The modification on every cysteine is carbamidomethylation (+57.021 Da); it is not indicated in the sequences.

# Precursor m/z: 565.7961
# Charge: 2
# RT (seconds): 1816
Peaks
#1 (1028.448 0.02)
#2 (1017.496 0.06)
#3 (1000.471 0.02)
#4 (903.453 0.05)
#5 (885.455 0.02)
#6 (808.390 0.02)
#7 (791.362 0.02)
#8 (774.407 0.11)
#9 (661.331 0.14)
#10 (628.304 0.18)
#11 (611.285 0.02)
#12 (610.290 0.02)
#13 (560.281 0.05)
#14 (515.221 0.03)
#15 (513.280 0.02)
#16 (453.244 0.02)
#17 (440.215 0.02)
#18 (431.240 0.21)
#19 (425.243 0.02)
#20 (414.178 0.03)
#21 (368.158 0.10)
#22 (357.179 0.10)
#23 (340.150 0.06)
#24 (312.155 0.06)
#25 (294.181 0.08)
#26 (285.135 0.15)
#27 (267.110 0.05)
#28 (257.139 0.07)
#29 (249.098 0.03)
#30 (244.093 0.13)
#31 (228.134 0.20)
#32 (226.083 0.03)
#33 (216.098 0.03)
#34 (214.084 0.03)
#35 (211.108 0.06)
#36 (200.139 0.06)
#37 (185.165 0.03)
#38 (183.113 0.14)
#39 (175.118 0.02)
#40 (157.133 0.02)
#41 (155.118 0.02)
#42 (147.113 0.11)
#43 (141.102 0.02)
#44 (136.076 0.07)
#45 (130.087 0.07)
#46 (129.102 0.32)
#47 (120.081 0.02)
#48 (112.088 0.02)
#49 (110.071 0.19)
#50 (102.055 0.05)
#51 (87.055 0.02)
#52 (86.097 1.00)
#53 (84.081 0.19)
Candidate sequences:
- INELTEHFK, 99%
Modifications: none
Precursor error: +0.8 ppm
Matched intensity: 83%
Bond coverage: 8 of 8
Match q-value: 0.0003
Measured neutral mass: 1129.578 Da
Assignments: {"86.097": "L/I immonium", "129.102": "y1-18", "431.240": "y3", "228.134": "b2", "84.081": "K-17 immonium", "110.071": "H immonium", "285.135": "int(HF)", "661.331": "y5", "244.093": "int(NE)", "774.407": "y6", "147.113": "y1", "357.179": "b3", "368.158": "int(TEH)", "294.181": "y2", "130.087": "y1-17", "257.139": "int(HF-28)", "211.108": "b2-17", "1017.496": "y8", "200.139": "a2", "340.150": "b3-17", "903.453": "y7", "560.281": "y4", "102.055": "E immonium", "267.110": "int(EH)", "216.098": "int(NE-28)", "249.098": "int(EH-18)", "226.083": "int(NE-18)", "515.221": "int(TEHF)", "414.178": "int(EHF)", "1000.471": "y8-17", "120.081": "F immonium", "885.455": "y7-18", "87.055": "N immonium"}

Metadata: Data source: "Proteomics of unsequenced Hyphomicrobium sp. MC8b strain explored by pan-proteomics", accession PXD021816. The sample was taken from Hyphomicrobium sp. MC8b. The peptides come from proteins digested with trypsin. Note that the instrument was Q Exactive HF.